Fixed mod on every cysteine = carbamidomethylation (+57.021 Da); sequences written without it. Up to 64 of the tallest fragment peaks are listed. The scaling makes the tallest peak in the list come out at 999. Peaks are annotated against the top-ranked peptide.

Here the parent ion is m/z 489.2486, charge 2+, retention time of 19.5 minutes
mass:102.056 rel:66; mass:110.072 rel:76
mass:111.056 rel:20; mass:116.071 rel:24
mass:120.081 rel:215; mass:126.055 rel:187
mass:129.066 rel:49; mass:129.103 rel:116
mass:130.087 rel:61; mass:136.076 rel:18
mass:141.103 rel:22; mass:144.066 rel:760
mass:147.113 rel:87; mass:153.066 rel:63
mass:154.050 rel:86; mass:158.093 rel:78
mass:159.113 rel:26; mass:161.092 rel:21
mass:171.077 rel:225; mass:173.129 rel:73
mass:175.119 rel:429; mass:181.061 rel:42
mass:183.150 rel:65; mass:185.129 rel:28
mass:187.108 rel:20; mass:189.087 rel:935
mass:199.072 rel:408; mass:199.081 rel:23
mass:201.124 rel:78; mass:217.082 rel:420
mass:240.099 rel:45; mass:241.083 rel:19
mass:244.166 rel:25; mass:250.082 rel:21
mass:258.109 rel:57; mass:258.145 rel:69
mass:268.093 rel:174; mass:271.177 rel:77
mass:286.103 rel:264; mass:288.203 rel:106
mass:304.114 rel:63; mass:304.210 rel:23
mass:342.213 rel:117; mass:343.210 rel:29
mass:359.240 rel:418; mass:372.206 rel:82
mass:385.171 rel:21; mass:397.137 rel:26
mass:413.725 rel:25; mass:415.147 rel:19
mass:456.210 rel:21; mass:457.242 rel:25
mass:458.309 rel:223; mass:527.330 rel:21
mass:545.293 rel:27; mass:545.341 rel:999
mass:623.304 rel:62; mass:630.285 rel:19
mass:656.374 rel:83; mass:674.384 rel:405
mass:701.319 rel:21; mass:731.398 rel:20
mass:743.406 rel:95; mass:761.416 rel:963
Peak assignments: [(175.119, "y1"), (288.203, "y2"), (359.240, "y3"), (458.309, "y4"), (545.341, "y5"), (674.384, "y6"), (761.416, "y7"), (217.082, "b2"), (304.114, "b3"), (158.093, "y1-NH3"), (271.177, "y2-NH3"), (342.213, "y3-NH3"), (527.330, "y5-H2O"), (656.374, "y6-H2O"), (743.406, "y7-H2O"), (372.206, "y7-H2O++"), (199.072, "b2-H2O"), (286.103, "b3-H2O"), (415.147, "b4-H2O"), (189.087, "a2"), (159.113, "internal SV-CO"), (185.129, "internal AL"), (187.108, "internal SV"), (258.145, "internal SVA"), (102.056, "E immonium")]
Best match: DTSESVALR (0.99)
PTMs: none | Calculated mass: 976.4825 Da | Mass error: +0.1 ppm | Share of listed intensity explained: 68% | Bond coverage: 7 of 8 | Protein's organism: Homo sapiens | Neutral mass: 976.483 Da | Peptide ends: one end was not made by the enzyme

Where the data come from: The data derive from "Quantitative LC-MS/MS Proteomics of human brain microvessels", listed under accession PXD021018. Sampled organism(s): Homo sapiens. Protein cleavage by trypsin. Run on Q Exactive HF, fragmented with HCD.